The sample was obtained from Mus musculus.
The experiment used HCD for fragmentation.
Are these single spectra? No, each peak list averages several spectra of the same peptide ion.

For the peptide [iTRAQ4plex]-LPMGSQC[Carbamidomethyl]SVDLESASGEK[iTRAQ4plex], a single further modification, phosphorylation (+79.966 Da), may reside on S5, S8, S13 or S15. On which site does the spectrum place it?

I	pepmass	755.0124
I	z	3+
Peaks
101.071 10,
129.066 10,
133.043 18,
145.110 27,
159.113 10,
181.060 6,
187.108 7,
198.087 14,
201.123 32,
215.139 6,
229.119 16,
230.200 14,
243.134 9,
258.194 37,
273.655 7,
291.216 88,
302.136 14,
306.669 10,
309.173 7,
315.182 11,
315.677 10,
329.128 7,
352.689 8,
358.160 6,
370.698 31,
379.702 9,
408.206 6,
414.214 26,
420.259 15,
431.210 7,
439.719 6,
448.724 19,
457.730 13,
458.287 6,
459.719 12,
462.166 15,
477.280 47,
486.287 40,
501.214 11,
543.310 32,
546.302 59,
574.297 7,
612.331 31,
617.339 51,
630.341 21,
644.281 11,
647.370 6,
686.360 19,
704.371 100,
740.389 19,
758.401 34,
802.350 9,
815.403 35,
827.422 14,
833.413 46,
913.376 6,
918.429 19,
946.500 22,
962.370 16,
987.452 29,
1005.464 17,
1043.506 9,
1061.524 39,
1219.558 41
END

The modification is on S15: [iTRAQ4plex]-LPMGSQC[Carbamidomethyl]SVDLESAS[Phospho]GEK[iTRAQ4plex]. Fits S15, not S13: y5 2+ at 358.160 and y4 at 644.281. The site that agrees with y4 at 644.281, b8 at 1005.464 and b10 at 1219.558 is S15 and not S8. It is S15, and not S5, that fits b5 at 630.341, b6 at 758.401 and b10 at 1219.558.

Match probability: 0.99
Fragment assignments: imm. Q at 101.071, imm. C(cam) at 133.043, tag ion at 145.110, int SV-CO at 159.113, int SV at 187.108, int DL-CO at 201.123, int LE-CO at 215.139, int DL at 229.119, a1 at 230.200, int LE at 243.134, b1 at 258.194, y4-H3PO4 2+ at 273.655, y1 at 291.216, int SVD at 302.136, y5-H3PO4 2+ at 309.173, y6-H3PO4 2+ at 352.689, y5 2+ at 358.160, y2 at 420.259, int C[Carbamidomethyl]SVD at 462.166, y3 at 477.280, b3 at 486.287, int PMGSQ at 501.214, b4 at 543.310, y4-H3PO4 at 546.302, b5-H2O at 612.331, y5-H3PO4 at 617.339, b5 at 630.341, y4 at 644.281, y6-H3PO4 at 704.371, b6-H2O at 740.389, b6 at 758.401, y6 at 802.350, y7-H3PO4 at 833.413, y7-H2O at 913.376, b7 at 918.429, y8-H3PO4 at 946.500, b8-H2O at 987.452, b8 at 1005.464, y9-H3PO4 at 1061.524, b10 at 1219.558